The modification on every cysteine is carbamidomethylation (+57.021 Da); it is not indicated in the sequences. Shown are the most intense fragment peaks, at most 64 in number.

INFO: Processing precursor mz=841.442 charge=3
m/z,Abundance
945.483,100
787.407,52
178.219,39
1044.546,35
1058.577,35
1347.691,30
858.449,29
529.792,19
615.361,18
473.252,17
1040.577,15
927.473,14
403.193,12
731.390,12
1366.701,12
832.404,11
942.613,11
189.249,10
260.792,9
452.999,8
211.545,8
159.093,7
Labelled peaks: 615.361 y5, 787.407 y7 +GD, 858.449 y8 +A, 1044.546 y10 +VS, 832.404 b7, 945.483 b8 +L, 473.252 b8^2+, 1058.577 b9 +L, 529.792 b9^2+, 403.193 b3-H2O, 927.473 b8-H2O, 1040.577 b9-H2O, 1347.691 b12-H2O, 731.390 b13-NH3^2+, 159.093 immonium W
Top candidate: HPWPTNVLLYGSLVSAGDALQQR (90%)
Modifications: none
Calculated monoisotopic mass: 2521.3078 Da
Matched intensity: 81%
Backbone bonds with an ion: 7 of 22
From protein: Mpv17-like protein (MPV17L, Q2QL34)

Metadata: The analysed material came from Homo sapiens. Sample details: material: retinal pigment epithelium, organelle-enriched fraction; clinical group: no AMD (Minnesota Grading System stage 1). The peptides result from digestion with trypsin. Recorded on Orbitrap Fusion Lumos.